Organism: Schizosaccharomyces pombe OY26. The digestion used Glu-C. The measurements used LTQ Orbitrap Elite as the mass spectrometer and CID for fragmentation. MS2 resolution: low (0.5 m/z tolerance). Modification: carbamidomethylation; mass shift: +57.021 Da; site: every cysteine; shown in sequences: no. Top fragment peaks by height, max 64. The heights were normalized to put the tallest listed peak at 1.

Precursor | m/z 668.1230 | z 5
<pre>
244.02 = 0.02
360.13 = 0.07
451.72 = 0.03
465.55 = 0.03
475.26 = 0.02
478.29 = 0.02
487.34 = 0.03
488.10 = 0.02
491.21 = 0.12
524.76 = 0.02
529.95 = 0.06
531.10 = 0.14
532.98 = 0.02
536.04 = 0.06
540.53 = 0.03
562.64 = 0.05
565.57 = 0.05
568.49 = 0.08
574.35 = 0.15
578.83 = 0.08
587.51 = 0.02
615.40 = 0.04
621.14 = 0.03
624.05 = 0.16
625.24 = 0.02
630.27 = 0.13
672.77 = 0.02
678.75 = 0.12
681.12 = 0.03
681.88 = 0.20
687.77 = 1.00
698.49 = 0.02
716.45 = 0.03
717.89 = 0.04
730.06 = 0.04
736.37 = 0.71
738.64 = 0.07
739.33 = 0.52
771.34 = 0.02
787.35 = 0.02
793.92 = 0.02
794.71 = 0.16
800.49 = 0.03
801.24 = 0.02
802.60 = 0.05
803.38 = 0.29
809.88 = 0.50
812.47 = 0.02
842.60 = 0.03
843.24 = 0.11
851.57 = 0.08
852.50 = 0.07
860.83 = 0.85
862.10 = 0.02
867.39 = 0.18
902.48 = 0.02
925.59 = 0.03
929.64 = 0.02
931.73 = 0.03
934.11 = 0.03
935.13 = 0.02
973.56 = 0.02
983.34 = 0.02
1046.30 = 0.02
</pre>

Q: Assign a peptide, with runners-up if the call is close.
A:
  LSKKYPIVSIEDPFDQDDWSAWTHMKAE: 99%

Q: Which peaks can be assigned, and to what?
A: 687.77 (b12^2 or y17-H2O^3) | 860.83 (y14^2) | 736.37 (b13^2) | 809.88 (b14^2) | 867.39 (b15^2) | 624.05 (y10^2) | 574.35 (y14^3) | 531.10 (y9^2) | 630.27 (b11^2) | 851.57 (y14-H2O^2) | 615.40 (y5) | 934.11 (y15^2) | 716.45 (y6) | 478.29 (y4) | 929.64 (b8) | 902.48 (y7)

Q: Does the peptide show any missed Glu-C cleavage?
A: The peptide has 1, after E11.